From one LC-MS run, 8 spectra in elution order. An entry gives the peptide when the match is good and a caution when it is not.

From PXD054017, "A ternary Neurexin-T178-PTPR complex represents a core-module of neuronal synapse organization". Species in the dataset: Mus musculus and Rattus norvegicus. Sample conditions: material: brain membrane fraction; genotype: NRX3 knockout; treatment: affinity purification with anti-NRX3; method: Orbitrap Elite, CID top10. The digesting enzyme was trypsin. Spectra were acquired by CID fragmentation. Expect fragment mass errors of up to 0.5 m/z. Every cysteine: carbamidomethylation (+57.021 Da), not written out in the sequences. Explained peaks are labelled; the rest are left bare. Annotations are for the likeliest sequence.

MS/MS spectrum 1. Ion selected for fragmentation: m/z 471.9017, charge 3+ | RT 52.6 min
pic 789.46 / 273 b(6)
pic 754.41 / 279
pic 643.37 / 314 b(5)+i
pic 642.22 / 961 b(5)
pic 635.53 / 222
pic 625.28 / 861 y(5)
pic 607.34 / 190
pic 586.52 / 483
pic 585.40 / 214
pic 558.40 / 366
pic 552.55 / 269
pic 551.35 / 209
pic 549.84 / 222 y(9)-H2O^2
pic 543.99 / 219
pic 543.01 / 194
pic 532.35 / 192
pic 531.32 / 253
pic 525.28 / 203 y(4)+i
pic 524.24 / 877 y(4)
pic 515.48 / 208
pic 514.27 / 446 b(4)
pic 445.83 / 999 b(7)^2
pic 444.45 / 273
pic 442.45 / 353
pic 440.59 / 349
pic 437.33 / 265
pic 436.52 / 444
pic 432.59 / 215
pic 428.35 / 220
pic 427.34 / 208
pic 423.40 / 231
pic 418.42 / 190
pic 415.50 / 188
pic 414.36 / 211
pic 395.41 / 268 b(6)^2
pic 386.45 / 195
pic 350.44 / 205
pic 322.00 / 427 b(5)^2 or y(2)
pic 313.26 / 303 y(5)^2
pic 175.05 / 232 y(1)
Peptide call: (+27.99)-RISEQFTAMFR [0.75]; RIS(+27.99)EQFTAMFR [0.10]
Same sequence; the site is what is uncertain.

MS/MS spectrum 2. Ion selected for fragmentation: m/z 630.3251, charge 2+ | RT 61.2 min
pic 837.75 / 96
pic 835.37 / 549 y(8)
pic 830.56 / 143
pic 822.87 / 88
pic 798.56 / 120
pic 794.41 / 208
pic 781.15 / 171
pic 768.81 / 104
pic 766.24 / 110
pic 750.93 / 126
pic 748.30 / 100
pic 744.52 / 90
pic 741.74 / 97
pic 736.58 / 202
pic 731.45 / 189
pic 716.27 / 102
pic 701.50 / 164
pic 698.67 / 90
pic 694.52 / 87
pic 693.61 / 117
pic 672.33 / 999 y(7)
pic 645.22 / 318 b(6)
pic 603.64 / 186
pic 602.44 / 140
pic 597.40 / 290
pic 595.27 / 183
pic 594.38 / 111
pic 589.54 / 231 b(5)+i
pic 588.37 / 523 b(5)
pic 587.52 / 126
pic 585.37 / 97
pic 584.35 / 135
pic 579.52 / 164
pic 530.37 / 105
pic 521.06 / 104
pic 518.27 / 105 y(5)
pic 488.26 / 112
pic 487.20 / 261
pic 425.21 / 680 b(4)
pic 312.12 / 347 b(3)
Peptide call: (+27.99)-GILLYGPPGCGK [0.90]
Modifications: formylation on the N-terminus
Theoretical neutral mass: 1258.6380 Da
Mass error: -1.9 ppm
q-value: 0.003
Order not shown by the fragments: G1-L3, P8-K12

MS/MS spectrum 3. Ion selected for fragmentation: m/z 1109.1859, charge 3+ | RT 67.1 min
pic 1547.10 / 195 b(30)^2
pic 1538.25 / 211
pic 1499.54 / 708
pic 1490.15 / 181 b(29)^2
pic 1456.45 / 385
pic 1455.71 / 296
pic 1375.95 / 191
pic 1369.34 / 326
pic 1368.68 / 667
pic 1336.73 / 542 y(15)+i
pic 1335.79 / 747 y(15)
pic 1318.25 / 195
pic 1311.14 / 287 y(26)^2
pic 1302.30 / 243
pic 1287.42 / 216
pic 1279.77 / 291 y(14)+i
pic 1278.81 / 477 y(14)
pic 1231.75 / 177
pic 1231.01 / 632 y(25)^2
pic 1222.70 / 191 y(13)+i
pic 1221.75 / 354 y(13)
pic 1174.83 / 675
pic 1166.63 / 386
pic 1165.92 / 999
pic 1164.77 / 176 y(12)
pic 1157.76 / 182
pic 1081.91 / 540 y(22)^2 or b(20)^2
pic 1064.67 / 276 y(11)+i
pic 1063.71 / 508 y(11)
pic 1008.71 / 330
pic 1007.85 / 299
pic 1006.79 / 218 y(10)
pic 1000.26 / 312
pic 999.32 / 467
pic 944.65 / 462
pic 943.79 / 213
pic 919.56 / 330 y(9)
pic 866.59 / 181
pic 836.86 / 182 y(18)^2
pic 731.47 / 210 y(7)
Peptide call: E(+14.02)AESCDCLQGFQLTHSLGGGTGSGMGTLLISK [0.15]; EAE(+14.02)SCDCLQGFQLTHSLGGGTGSGMGTLLISK [0.15]; EAESCD(+14.02)CLQGFQLTHSLGGGTGSGMGTLLISK [0.10]
Same sequence; the site is what is uncertain.

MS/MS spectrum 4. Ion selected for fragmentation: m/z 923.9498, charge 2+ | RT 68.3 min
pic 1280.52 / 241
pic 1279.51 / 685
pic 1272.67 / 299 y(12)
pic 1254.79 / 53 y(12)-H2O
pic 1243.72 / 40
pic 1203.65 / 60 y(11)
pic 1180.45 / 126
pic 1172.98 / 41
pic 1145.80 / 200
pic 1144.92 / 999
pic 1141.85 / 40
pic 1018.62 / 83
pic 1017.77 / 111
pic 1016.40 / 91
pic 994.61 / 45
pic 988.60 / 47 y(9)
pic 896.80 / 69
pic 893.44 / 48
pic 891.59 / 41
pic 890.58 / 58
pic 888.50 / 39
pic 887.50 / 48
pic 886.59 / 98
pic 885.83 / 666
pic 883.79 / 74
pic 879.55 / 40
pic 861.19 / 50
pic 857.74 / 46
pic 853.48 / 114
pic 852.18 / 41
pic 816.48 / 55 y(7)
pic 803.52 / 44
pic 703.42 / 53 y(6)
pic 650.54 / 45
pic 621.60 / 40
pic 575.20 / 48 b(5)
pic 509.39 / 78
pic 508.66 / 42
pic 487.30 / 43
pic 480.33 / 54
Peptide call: AVCMLS(-18.01)NTTAIAEAWAR [0.35]; AVCMLSNT(-18.01)TAIAEAWAR [0.05]
Same sequence; the site is what is uncertain.

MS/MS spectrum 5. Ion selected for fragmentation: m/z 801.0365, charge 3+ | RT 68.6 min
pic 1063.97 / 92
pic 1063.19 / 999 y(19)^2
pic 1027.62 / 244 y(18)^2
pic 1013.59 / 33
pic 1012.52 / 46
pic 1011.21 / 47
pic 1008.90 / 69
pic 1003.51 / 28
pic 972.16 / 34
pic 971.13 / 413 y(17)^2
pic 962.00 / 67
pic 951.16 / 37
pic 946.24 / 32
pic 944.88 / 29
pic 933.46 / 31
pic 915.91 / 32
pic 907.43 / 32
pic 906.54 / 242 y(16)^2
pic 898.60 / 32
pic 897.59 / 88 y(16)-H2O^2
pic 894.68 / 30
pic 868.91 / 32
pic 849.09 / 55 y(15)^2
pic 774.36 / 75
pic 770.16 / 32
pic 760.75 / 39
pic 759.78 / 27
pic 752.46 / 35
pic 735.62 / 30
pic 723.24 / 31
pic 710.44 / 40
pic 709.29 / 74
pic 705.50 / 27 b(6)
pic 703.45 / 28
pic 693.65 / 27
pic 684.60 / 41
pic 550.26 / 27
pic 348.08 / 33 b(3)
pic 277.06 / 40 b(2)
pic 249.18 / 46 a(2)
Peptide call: YLALES(+27.99)MCTLASSEFSHEAVK [0.35]

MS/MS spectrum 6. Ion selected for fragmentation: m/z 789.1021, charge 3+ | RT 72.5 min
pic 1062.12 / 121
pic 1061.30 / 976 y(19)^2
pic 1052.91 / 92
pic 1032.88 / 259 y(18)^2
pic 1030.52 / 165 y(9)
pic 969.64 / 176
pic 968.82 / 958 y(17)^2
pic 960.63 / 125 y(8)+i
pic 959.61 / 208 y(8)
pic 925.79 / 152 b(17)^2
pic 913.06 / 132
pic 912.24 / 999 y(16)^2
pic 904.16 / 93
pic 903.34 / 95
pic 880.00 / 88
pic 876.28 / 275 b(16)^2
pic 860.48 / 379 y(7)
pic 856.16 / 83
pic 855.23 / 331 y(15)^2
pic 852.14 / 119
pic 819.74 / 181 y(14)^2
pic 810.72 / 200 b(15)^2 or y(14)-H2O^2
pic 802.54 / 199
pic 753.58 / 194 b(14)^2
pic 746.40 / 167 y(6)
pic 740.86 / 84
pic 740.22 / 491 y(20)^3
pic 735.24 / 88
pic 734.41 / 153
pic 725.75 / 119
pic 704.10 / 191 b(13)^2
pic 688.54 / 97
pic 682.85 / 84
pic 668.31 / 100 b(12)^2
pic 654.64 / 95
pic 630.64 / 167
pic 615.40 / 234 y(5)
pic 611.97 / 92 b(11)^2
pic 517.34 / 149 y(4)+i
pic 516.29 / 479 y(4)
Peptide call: FPGQLNAD(-18.01)LRKLAVNMVPFPR [0.85]
Modifications: dehydration on D8
Theoretical neutral mass: 2364.2889 Da
Mass error: -1.9 ppm
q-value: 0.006
Order not shown by the fragments: D8-K11, P18-R21

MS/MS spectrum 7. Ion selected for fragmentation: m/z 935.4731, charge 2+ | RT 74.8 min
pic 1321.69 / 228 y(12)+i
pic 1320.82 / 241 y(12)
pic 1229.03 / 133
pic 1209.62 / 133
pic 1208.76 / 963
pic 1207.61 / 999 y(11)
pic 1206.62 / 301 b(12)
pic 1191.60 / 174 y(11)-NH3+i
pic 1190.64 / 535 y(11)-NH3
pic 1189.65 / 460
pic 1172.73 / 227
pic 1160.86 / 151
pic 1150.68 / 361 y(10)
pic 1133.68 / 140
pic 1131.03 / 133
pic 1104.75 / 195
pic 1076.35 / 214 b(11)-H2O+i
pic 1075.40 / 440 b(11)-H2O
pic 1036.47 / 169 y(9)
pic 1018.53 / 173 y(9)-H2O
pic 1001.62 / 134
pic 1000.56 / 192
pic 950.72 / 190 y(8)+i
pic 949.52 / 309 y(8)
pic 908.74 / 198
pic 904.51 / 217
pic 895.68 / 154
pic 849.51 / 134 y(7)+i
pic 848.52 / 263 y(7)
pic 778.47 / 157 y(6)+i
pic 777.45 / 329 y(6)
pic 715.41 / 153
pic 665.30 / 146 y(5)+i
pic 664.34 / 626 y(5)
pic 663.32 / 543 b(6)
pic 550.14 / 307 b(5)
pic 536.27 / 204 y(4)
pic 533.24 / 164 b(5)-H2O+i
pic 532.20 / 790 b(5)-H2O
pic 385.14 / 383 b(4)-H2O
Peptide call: (+27.99)-MAATFIGNSTAIQELFK [0.70]; MAAT(+27.99)FIGNSTAIQELFK [0.20]
Same sequence; the site is what is uncertain.
Source protein: Tubulin beta-4A chain (Tubb4a, Q9D6F9)
Protein positions: 363-379
Taxon: Mus musculus

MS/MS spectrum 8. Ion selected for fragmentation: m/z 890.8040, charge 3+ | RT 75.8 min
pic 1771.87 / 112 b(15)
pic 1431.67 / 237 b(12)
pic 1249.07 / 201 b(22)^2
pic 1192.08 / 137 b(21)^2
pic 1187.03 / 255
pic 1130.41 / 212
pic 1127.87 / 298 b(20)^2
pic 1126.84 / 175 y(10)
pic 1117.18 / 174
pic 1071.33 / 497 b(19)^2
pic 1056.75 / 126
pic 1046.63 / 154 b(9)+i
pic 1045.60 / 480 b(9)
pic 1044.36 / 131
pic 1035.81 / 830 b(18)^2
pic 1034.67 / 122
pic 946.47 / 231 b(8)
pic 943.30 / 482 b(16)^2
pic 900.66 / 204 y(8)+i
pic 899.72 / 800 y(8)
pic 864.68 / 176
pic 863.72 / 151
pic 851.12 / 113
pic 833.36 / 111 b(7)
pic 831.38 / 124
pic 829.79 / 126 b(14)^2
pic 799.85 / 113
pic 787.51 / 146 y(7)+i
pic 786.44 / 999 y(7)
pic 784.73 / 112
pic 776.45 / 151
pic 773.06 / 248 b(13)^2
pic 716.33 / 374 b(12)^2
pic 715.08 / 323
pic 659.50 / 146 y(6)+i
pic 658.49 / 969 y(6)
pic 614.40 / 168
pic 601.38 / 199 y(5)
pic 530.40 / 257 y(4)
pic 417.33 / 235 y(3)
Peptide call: (+27.99)-VTDPYNDLVKEELNIIQGALELR [0.65]; VT(+27.99)DPYNDLVKEELNIIQGALELR [0.15]
Same sequence; the site is what is uncertain.